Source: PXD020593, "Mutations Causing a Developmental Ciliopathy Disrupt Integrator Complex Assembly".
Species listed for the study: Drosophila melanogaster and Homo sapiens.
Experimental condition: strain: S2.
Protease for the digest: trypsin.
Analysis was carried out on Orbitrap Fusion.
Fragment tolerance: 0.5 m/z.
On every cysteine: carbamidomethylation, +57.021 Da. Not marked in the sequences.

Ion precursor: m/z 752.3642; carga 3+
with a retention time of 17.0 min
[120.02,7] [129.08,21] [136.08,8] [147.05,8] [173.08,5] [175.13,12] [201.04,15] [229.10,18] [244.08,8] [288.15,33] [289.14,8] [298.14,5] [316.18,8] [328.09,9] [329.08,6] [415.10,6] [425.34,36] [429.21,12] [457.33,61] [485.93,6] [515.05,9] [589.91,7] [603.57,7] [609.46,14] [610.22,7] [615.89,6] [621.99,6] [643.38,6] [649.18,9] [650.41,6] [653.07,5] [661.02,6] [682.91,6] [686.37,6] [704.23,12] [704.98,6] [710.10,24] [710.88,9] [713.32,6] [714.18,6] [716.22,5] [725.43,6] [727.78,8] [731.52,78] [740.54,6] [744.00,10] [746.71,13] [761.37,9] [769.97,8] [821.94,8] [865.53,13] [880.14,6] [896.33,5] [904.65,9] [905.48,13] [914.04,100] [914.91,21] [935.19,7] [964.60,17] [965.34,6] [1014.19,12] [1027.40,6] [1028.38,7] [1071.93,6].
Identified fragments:
m/z 175.13: y1
m/z 201.04: a2
m/z 229.10: b2
m/z 288.15: y2
m/z 328.09: b3
m/z 429.21: b4
m/z 746.71: parent-H2O³⁺
m/z 761.37: y6
m/z 821.94: y14²⁺
m/z 865.53: y15²⁺
m/z 914.04: y16²⁺
m/z 964.60: y17²⁺
m/z 1014.19: y18²⁺
m/z 1027.40: y8
Best candidate: IDVTPSSQDGLDHETEKDLR (confident)
Mods: none | Monoisotopic mass: 2254.0713 Da | Mass error: -0.2 ppm | Measured neutral mass: 2254.071 Da | Order taken from the database: I1-D2, S7-D12, H13-E14, T15-D18